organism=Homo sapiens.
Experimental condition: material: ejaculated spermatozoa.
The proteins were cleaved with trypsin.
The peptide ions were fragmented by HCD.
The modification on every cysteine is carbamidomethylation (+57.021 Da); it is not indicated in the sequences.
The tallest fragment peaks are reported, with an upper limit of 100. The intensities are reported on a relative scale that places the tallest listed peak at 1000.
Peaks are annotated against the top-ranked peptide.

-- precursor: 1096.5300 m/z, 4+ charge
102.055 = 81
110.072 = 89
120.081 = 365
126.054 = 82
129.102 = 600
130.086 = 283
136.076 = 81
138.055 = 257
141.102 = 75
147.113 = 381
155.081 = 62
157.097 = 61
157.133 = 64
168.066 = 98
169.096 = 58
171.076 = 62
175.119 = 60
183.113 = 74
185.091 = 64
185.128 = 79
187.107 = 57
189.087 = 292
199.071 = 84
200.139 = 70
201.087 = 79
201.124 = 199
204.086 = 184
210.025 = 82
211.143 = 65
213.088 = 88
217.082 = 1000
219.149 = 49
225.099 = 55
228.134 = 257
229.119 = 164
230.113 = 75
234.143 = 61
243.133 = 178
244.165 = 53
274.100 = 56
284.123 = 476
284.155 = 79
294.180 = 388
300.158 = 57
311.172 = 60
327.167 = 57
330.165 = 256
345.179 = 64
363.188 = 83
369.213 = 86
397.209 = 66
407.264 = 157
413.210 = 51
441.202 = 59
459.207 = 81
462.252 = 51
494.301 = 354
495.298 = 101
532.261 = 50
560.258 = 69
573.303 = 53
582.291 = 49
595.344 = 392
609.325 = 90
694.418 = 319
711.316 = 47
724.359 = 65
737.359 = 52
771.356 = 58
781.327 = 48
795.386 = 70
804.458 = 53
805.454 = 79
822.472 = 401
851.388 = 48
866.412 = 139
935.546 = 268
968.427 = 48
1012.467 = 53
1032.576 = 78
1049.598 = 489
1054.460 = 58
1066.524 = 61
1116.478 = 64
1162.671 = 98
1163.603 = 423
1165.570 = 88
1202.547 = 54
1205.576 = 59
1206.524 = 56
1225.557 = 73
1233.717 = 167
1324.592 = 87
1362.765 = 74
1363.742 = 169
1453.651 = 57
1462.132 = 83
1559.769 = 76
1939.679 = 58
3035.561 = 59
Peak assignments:
217.082	b2
129.102	y1-H2O
1049.598	y9
284.123	int GPE
822.472	y7
595.344	y5
294.180	y2
147.113	y1
120.081	Imm-F
494.301	y4
694.418	y6
189.087	a2
130.086	y1-NH3
935.546	y8
228.134	int LN
330.165	b3
201.124	int TV
243.133	int EI
1233.717	y11
229.119	int EV
407.264	y3
1162.671	y10
1324.592	b24++
199.071	b2-H2O
459.207	b4
102.055	Imm-E
185.128	int AL
805.454	y7-NH3
201.087	int EA
1032.576	y9-NH3
230.113	int TQ
183.113	int TV-H2O
1362.765	y12
200.139	int LN-CO
560.258	b5
157.133	int AL-CO
345.179	int TVGS
155.081	int GP
157.097	int VG
441.202	b4-H2O
771.356	b7-H2O
300.158	int VEA
804.458	y7-H2O
532.261	a5
Leading candidate: SEIETQTEGSTEKENDEEKGPETVGSEVEALNLQVTSLFK isolated at M+1 (90%)
Molecular formula: C184H297N47O76
Intensity explained: 67%
Source protein: Optineurin (OPTN, Q96CV9)
Residues: 272-311
Order not fixed by the main ion series: S1-E2, Q6-V24, G25-V28